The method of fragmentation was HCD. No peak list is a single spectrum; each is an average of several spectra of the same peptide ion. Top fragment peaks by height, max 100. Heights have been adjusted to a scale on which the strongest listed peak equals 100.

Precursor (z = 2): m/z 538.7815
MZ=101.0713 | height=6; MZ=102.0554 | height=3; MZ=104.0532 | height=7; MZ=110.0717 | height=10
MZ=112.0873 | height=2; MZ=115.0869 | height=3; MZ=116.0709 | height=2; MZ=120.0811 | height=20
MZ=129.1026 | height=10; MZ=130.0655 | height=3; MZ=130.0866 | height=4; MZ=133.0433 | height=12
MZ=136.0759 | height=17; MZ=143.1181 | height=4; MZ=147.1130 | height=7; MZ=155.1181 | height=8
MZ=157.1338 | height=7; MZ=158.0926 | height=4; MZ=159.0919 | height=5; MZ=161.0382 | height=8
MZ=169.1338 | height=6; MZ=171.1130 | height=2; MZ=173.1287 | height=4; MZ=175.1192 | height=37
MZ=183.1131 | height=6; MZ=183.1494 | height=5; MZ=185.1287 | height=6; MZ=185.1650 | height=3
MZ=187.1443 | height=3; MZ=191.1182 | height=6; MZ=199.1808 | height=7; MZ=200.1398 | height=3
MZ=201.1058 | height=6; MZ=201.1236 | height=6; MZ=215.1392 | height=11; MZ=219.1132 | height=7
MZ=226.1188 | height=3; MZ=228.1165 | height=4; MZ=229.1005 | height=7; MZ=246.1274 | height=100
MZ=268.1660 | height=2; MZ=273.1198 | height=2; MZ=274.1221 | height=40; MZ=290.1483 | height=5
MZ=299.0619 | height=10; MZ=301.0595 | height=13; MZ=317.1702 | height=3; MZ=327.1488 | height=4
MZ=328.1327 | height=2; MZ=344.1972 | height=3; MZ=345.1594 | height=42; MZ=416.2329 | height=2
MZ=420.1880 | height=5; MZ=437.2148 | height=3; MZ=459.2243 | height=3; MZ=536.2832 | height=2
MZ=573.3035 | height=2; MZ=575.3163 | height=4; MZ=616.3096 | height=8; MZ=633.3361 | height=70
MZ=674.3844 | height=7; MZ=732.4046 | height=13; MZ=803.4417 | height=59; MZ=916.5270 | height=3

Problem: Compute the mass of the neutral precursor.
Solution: 1075.548 Da, i.e. (m/z − 1.00728) × 2.

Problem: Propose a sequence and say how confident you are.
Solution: C[Carbamidomethyl]IAVPVFDR
Certainty: very high, 99%
Competing matches: none

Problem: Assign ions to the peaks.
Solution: 112.09 is immonium R-NH3, 120.08 is immonium F, 133.04 is a1, 143.12 is internal AV-CO, 157.13 is internal IA-CO, 158.09 is y1-NH3, 171.11 is internal AV, 175.12 is y1, 185.13 is internal IA, 246.13 is a2, 268.17 is internal AVP, 273.12 is y2-NH3, 274.12 is b2, 290.15 is y2, 317.17 is y5++, 327.15 is b3-H2O, 344.20 is internal PVF, 345.16 is b3, 420.19 is y3-NH3, 437.21 is y3, 459.22 is internal PVFD, 536.28 is y4, 616.31 is y5-NH3, 633.34 is y5, 732.40 is y6, 803.44 is y7, 916.53 is y8

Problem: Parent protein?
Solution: HTH-type transcriptional regulator KdgR (kdgR, P76268), residues 208 to 216.